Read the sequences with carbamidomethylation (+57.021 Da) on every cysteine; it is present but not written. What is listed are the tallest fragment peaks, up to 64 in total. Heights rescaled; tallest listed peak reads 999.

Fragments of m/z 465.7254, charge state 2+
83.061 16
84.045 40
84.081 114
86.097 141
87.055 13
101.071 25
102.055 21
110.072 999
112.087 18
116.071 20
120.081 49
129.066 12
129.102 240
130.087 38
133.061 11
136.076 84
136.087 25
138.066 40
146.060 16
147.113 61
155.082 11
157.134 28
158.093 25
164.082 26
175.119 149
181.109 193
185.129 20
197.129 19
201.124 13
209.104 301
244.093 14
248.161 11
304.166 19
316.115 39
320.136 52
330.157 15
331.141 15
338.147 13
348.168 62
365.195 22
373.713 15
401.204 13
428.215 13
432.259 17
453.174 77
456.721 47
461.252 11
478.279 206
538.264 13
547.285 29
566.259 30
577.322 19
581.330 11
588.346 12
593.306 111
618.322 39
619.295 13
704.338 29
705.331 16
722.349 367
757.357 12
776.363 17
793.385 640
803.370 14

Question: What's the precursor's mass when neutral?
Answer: First m/z − 1.00728, then × 2: 929.436 Da.

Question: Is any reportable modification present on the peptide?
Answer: Yes, the peptide is modified: phosphorylation on S6.

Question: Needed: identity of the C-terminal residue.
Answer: It is proline (P).

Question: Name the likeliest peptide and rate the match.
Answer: HINILS(ph)GP
Assignment confidence: 0.98
Also possible: none found

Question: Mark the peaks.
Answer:
86.097  Imm-L/I
87.055  Imm-N
110.072  Imm-H
116.071  y1
155.082  y2-H2O
348.168  b3-NH3
365.195  b3
453.174  y4
456.721  parent-H2O 2+
461.252  b4-NH3
478.279  b4
566.259  y5
776.363  y7-NH3
793.385  y7

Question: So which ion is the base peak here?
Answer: Identity of m/z 110.072: Imm-H - the immonium ion of histidine.

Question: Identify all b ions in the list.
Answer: b3 and b4.